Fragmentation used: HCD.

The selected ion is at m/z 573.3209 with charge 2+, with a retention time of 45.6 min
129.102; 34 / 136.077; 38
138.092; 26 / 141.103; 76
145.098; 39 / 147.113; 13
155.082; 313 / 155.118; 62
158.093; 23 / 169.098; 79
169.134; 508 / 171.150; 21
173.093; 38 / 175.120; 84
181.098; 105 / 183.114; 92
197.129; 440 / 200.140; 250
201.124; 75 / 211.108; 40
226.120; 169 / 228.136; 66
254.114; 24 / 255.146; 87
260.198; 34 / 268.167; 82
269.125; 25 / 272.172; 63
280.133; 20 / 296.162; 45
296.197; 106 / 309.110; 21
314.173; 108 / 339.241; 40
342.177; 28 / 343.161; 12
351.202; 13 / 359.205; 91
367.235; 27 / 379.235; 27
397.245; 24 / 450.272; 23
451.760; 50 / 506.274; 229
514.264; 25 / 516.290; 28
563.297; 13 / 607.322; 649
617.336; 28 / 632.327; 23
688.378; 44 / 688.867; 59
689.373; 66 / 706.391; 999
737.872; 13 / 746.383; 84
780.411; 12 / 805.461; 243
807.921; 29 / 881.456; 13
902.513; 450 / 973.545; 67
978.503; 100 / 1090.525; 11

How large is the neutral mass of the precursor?
From (m/z − 1.00728) × 2 we get 1144.627 Da.

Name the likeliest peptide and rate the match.
1. ATAPVVTFSPR - firm

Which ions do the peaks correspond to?
141.103: internal-AP-CO
145.098: a2
155.082: b2-H2O
158.093: y1-NH3
169.098: internal-AP
169.134: internal-PV-CO
173.093: b2
175.120: y1
183.114: internal-VT-H2O
197.129: internal-PV
201.124: internal-VT
226.120: b3-H2O
255.146: y2-NH3
268.167: internal-APV
272.172: y2
296.197: internal-PVV
342.177: y3-NH3
359.205: y3
367.235: internal-APVV
397.245: internal-PVVT
451.760: y8^2
506.274: y4
607.322: y5
688.378: y6-H2O
706.391: y6
805.461: y7
902.513: y8
973.545: y9

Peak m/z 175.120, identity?
m/z 175.120: y1, the last residue (R), charge 1+.

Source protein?
ETS-related transcription factor Elf-1 (ELF1, P32519), residues 530 to 540.